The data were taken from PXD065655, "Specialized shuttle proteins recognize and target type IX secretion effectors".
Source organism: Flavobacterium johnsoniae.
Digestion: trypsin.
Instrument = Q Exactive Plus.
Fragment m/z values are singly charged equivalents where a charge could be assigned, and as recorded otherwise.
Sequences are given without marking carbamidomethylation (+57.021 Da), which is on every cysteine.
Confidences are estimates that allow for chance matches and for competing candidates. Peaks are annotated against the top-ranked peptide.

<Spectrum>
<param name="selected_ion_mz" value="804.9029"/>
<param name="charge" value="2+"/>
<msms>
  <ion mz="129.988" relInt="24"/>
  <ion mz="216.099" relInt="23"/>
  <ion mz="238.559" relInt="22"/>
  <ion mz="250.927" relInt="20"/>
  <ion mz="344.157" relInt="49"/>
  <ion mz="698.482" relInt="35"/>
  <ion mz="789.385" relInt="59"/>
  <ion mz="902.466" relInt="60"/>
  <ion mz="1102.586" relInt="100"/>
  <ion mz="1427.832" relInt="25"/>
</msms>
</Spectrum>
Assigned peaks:
b2	216.099
b3	344.157
y7	789.385
y8	902.466
y10	1102.586
Putative peptide: TNQYTVLNVDQASR [0.90]
Theoretical neutral mass: 1607.7903 Da
Precursor error: +0.6 ppm
Matched intensity: 70%
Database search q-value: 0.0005
Cleavage: one end was not made by the enzyme
Residues whose order the peaks leave open: T1-N2, T5-V6, N8-R14